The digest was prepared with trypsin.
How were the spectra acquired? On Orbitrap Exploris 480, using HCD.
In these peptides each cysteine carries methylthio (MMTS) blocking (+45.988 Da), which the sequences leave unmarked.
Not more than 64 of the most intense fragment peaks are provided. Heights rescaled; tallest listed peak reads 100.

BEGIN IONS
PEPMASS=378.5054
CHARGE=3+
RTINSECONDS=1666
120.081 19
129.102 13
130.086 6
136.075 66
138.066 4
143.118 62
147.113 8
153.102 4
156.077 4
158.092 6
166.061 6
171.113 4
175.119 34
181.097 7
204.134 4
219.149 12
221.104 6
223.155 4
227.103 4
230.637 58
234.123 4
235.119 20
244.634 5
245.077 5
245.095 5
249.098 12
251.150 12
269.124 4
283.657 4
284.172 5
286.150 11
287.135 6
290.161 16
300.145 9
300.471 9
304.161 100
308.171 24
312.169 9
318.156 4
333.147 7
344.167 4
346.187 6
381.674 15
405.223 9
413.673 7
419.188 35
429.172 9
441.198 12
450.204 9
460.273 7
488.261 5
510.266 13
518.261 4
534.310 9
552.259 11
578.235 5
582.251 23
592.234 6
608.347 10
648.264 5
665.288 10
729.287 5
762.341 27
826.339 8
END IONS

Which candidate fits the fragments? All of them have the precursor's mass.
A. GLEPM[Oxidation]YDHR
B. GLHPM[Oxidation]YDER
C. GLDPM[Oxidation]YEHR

B, i.e. GLHPM[Oxidation]YDER.

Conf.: 0.99
Assigned peaks: y2 at 304.16 | Imm-Y at 136.08 | a2 at 143.12 | y3 at 419.19 | y1 at 175.12 | y6-CH4SO at 762.34 | b3 at 308.17 | y4 at 582.25 | int. HP at 235.12 | b3-H2O at 290.16 | y6-CH4SO++ at 381.67 | int. LH at 251.15 | b5 at 552.26 | y2-H2O at 286.15 | y5-CH4SO at 665.29 | b4 at 405.22 | y6 at 826.34 | y6++ at 413.67 | y1-NH3 at 158.09 | y2-NH3 at 287.14 | int. PM[Oxidation] at 245.10 | y5 at 729.29 | b5-CH4SO at 488.26 | int. DE at 245.08 | int. LH-CO at 223.16 | b2 at 171.11 | b2-H2O at 153.10